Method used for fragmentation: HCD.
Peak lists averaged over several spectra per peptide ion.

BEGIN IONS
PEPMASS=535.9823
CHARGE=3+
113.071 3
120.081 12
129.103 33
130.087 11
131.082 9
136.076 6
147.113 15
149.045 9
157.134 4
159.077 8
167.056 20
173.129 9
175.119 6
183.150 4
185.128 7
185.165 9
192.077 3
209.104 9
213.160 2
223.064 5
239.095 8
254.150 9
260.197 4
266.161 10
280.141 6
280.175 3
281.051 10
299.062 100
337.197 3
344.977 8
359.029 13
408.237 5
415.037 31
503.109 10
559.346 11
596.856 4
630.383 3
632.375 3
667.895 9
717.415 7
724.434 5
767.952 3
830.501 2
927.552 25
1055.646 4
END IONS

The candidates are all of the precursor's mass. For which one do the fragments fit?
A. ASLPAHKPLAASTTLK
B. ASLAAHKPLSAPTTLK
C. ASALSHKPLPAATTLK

The peptide is ASLAAHKPLSAPTTLK (B). The counts of b and y ions that match are 6 for A, 15 for B and 6 for C.

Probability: 99%
Interpreted peaks: 129.103 y1-H2O; 130.087 y1-NH3; 131.082 a2; 147.113 y1; 159.077 b2; 254.150 b3-H2O; 260.197 y2; 280.141 int(AAH); 280.175 y5^2; 337.197 int(AHK); 408.237 int(AAHK); 559.346 y5; 596.856 y11^2; 630.383 y6; 632.375 y12^2; 667.895 y13^2; 717.415 y7; 724.434 y14^2; 767.952 y15^2; 830.501 y8; 927.552 y9; 1055.646 y10